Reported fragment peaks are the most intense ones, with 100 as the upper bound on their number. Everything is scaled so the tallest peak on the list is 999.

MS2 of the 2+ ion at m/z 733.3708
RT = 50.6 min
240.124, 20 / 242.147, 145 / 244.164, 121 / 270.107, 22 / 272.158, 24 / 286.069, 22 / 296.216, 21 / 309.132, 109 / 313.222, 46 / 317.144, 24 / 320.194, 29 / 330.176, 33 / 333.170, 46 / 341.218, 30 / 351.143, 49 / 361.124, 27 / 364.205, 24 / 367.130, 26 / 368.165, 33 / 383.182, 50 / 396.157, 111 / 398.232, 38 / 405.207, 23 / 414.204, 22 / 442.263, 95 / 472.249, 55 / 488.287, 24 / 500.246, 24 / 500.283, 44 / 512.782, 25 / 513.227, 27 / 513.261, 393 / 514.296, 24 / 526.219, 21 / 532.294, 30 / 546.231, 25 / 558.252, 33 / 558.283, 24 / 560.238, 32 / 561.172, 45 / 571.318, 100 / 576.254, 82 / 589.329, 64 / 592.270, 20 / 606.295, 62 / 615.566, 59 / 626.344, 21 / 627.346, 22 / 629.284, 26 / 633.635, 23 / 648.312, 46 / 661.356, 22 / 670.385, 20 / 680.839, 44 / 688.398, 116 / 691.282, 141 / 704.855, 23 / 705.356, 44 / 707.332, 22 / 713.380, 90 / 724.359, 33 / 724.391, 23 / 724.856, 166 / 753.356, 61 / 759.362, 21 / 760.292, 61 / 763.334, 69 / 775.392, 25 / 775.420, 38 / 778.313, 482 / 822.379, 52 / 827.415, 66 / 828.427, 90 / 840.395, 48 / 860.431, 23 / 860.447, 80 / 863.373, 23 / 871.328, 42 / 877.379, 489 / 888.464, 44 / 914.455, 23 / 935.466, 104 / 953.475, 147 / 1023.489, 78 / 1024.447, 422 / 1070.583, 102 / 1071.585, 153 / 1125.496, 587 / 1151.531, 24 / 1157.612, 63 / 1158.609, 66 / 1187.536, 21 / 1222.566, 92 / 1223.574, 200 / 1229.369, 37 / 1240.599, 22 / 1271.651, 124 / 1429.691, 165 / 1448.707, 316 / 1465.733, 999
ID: GHNSPLFSLPGDPK
Assignment confidence: almost certain, 99%
Mods: none
Calculated mass: 1464.7361 Da
Measured neutral mass: 1464.727 Da
Specificity: one end was not made by the enzyme
Peak annotations:
1465.733: parent
513.261: y5
724.856: parent-NH3^2+
953.475: b9
1271.651: y12
244.164: y2
396.157: b4
309.132: b3
935.466: b9-H2O
1070.583: y10
1222.566: b12
713.380: y7
860.447: y8
1158.609: y11 isotope
1157.612: y11
606.295: b6
753.356: b7
822.379: b8-H2O
840.395: b8
724.359: parent-H2O^2+
368.165: a4
704.855: y13^2+
270.107: PGD internal
626.344: y6

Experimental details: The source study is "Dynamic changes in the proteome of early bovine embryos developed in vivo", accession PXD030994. Source species: Bos taurus. The sample: strain: Holstein (donor dams); material: pooled embryos; setting: developed in vivo; time: blastocyst. Proteins were digested with trypsin. The experiment used timsTOF Pro as its mass spectrometer.